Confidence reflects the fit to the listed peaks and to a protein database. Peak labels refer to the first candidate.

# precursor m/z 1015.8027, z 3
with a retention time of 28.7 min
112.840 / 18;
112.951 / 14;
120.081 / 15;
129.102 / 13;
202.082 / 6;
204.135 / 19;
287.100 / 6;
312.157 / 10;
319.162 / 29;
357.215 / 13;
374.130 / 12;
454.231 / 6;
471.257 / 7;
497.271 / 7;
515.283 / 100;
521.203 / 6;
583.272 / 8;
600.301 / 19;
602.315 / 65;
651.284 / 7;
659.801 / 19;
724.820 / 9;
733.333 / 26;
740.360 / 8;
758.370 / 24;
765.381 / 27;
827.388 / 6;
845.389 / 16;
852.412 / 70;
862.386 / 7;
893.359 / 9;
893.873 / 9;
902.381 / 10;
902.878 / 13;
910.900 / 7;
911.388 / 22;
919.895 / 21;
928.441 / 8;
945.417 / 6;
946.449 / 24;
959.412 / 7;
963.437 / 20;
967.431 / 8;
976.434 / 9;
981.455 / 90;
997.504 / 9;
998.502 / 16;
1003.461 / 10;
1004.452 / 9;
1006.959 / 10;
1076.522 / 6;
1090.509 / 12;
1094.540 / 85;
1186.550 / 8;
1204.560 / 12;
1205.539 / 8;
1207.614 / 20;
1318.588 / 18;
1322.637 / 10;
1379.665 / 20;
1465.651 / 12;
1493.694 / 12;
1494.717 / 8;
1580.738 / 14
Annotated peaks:
ion	m/z
immonium F	120.081
y1-H2O	129.102
internal SN	202.082
y2	204.135
internal NGD	287.100
internal PVD	312.157
y3	319.162
b3	357.215
internal SNGD	374.130
b4-NH3	454.231
b4	471.257
y5-H2O	497.271
y5	515.283
b5-NH3	583.272
b5	600.301
y6	602.315
b13-NH3²⁺	651.284
b13²⁺	659.801
b14-NH3²⁺	724.820
b14²⁺	733.333
b7-H2O	740.360
b7	758.370
y7	765.381
b8-H2O	827.388
b8	845.389
y8	852.412
b17²⁺	862.386
b18-H2O²⁺	910.900
b18-NH3²⁺	911.388
b18²⁺	919.895
b9-H2O	928.441
b9	946.449
y9-H2O	963.437
b19-H2O²⁺	967.431
b19²⁺	976.434
y9	981.455
b10	1003.461
y10-H2O	1076.522
b11	1090.509
y10	1094.540
b12-H2O	1186.550
b12	1204.560
y11	1207.614
b13	1318.588
y12	1322.637
y13	1379.665
b14	1465.651
y14	1493.694
y15	1580.738
First choice: KDINEGTSTGSNNFSNGDIIESYSPVDGK (0.99)
Formula: C127H197N35O52; Calculated mass: 3044.3847 Da; Mass error: +0.5 ppm; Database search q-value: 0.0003; Protein: aldehyde dehydrogenase (NAD(+)) (Celly_1128, F0RFK8); Location: 20-48; Taxon: Cellulophaga lytica; Precursor neutral mass: 3044.386 Da; Peptide ends: one end was not made by the enzyme

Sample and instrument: Species in the dataset: Cellulophaga lytica and Pseudosulfitobacter pseudonitzschiae. Experimental condition: material: cells from agar colonies; medium: RMAR agar (1.2% agar). The protease used was trypsin. Instrument: Orbitrap Exploris 480; fragmentation: HCD.